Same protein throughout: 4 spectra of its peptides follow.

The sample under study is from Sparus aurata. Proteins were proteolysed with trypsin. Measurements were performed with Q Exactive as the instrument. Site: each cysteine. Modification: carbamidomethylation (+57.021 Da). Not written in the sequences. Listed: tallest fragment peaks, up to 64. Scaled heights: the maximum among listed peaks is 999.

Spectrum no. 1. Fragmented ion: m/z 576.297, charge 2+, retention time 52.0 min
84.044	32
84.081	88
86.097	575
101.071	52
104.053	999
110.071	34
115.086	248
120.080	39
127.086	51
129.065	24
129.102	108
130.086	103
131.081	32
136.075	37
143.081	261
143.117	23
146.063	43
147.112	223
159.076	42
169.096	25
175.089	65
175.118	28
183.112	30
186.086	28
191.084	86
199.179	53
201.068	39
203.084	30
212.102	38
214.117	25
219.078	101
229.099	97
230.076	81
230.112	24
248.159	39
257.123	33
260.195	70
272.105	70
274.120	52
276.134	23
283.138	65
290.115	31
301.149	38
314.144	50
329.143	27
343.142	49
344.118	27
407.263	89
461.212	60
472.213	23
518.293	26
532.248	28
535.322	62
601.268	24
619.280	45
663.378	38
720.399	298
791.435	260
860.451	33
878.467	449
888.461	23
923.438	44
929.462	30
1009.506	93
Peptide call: AAMSAGQQFIK, 99%
Interpreted peaks: imm(Q-NH3) at 84.04; imm(K-NH3) at 84.08; imm(L/I) at 86.10; imm(Q) at 101.07; imm(M) at 104.05; a(2) at 115.09; imm(F) at 120.08; AG internal at 129.07; y(1)-H2O at 129.10; y(1)-NH3 at 130.09; SA-CO internal at 131.08; b(2) at 143.08; y(1) at 147.11; SA internal at 159.08; AM-CO internal at 175.09; GQ internal at 186.09; MS-CO internal at 191.08; MS-H2O internal at 201.07; AM internal at 203.08; MS internal at 219.08; QQ internal at 257.12; y(2) at 260.20; AMS-H2O internal at 272.11; b(3) at 274.12; QF internal at 276.13; AMS internal at 290.12; GQQ internal at 314.14; b(4)-H2O at 343.14; y(3) at 407.26; GQQF internal at 461.21; y(4)-NH3 at 518.29; y(4) at 535.32; y(5) at 663.38; y(6) at 720.40; y(7) at 791.44; y(8)-H2O at 860.45; y(8) at 878.47; y(9) at 1009.51

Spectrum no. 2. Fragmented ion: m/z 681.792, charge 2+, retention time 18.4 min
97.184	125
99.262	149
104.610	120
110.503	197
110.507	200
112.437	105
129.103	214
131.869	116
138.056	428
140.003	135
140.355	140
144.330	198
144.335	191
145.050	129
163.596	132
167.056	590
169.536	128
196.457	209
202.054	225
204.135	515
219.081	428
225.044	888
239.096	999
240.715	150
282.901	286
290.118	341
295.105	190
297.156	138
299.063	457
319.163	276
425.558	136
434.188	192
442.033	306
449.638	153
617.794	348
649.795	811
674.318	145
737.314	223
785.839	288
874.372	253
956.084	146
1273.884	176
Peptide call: AM(ox)AAQHGM(ox)VDDGK, 99%
Interpreted peaks: y(1)-H2O at 129.10; y(2) at 204.14; b(2) at 219.08; b(3) at 290.12; b(4)-CH4SO at 297.16; y(3) at 319.16; y(4) at 434.19; precursor-CH4SO^2 at 649.80; y(7) at 737.31; y(8) at 874.37

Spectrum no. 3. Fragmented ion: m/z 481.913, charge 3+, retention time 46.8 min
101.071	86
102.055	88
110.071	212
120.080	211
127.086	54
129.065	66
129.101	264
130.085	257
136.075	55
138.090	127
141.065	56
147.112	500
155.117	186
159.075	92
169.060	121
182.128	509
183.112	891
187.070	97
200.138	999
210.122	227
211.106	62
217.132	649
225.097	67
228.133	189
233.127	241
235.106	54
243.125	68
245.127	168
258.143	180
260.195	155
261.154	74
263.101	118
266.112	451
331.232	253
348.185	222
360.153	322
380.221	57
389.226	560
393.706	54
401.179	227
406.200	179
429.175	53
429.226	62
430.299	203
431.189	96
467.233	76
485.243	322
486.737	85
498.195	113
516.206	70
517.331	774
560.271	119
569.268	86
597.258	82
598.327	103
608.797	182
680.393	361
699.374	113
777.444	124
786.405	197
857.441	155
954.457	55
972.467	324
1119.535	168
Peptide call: QVPFDASTLHSNK, 99%
Interpreted peaks: a(1) at 101.07; imm(H) at 110.07; imm(F) at 120.08; y(1)-H2O at 129.10; y(1)-NH3 at 130.09; y(1) at 147.11; a(2) at 200.14; b(2)-H2O at 210.12; b(2)-NH3 at 211.11; b(2) at 228.13; y(4)^2 at 243.13; y(2) at 261.15; y(3) at 348.19; PFD internal at 360.15; y(7)^2 at 393.71; y(11)^3 at 406.20; y(8)^2 at 429.23; PFDA internal at 431.19; y(4)-H2O at 467.23; y(4) at 485.24; y(9)^2 at 486.74; y(10)^2 at 560.27; b(5)-H2O at 569.27; y(5) at 598.33; y(11)^2 at 608.80; y(6) at 699.37; y(7) at 786.41; y(8) at 857.44; y(9)-H2O at 954.46; y(9) at 972.47; y(10) at 1119.54
Likely interfering peptide: EGPYSVAIK (2+), giving b(2) at 187.07; y(2) at 260.20; y(3) at 331.23; y(4) at 430.30; y(5) at 517.33; y(6) at 680.39; y(7) at 777.44

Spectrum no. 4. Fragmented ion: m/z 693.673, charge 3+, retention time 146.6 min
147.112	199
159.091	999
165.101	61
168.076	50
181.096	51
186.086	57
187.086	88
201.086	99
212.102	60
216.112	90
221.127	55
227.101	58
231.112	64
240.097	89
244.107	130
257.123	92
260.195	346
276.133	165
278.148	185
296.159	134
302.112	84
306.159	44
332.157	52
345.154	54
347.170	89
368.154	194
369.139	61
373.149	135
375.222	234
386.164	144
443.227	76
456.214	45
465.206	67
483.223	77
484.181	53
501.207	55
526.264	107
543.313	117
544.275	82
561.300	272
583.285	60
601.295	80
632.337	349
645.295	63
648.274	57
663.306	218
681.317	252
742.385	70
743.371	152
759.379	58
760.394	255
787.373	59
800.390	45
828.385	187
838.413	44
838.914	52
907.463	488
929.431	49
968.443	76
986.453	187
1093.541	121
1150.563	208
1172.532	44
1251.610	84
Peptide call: QGAEPPTFTGWFQAWDLK, 99%
Interpreted peaks: y(1) at 147.11; imm(W) at 159.09; b(2)-H2O at 168.08; b(2) at 186.09; AE internal at 201.09; GW-CO internal at 216.11; EP internal at 227.10; b(3)-NH3 at 240.10; GW internal at 244.11; b(3) at 257.12; y(2) at 260.20; FQ internal at 276.13; PPT-H2O internal at 278.15; PPT internal at 296.16; WD internal at 302.11; TGW internal at 345.15; FQA internal at 347.17; b(4)-H2O at 368.15; b(4)-NH3 at 369.14; AWD internal at 373.15; y(3) at 375.22; b(4) at 386.16; PPTF internal at 443.23; b(5)-H2O at 465.21; QAWD internal at 501.21; y(4)-NH3 at 544.28; y(4) at 561.30; PPTFTG internal at 601.30; y(5) at 632.34; b(7)-H2O at 663.31; b(7) at 681.32; y(6)-H2O at 742.39; y(6)-NH3 at 743.37; y(6) at 760.39; a(8) at 800.39; b(8) at 828.39; y(14)-H2O^2 at 838.41; y(14)-H2O^2 M+1 at 838.91; y(7) at 907.46; b(9) at 929.43; b(10)-H2O at 968.44; b(10) at 986.45; y(8) at 1093.54; y(9) at 1150.56; b(11) at 1172.53; y(10) at 1251.61

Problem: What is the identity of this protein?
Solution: Scinderin like b (scinlb, A0A671XT38).

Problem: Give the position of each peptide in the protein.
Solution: AAMSAGQQFIK (354-364), QVPFDASTLHSNK (416-428), AMAAQHGMVDDGK (429-441), QGAEPPTFTGWFQAWDLK (745-762).

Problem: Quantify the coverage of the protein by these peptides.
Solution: 55 out of 784 residues (7%).